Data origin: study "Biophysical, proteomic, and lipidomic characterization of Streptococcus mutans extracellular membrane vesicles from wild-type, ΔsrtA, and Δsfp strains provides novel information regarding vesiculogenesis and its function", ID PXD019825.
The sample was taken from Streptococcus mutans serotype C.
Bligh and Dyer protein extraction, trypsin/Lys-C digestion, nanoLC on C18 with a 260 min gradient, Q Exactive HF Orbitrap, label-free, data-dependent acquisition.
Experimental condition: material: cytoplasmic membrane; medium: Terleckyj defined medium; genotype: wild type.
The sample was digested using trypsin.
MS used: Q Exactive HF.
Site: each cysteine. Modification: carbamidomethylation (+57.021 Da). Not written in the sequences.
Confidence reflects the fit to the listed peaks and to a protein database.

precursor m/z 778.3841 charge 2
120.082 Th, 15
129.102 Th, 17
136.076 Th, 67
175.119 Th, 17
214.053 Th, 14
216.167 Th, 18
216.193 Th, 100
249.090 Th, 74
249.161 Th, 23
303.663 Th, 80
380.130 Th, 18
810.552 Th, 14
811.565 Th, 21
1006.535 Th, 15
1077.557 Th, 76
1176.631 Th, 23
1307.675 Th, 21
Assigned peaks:
- y1+ +R, 175.119
- y8+, 1006.535
- y9+ +A, 1077.557
- y10+ +V, 1176.631
- y11+ +M, 1307.675
- b2+ +TM[+15.9949], 249.090
- b3+ +M, 380.130
- imm Y, 136.076
Assignment: TM[+15.9949]MVAQQLYEGIR [0.90]
Modified residues: oxidation on M2
Error: +0.1 ppm
Matched intensity: 51%
Cleavages seen: 5 of 12
From protein: DNA topoisomerase 1 (topA, A0AAX1K4Q7)
Protein positions: 292-304
Species: Streptococcus mutans
Observed mass: 1554.754 Da
Stretches of unproven order: T1-M2, Q6-I12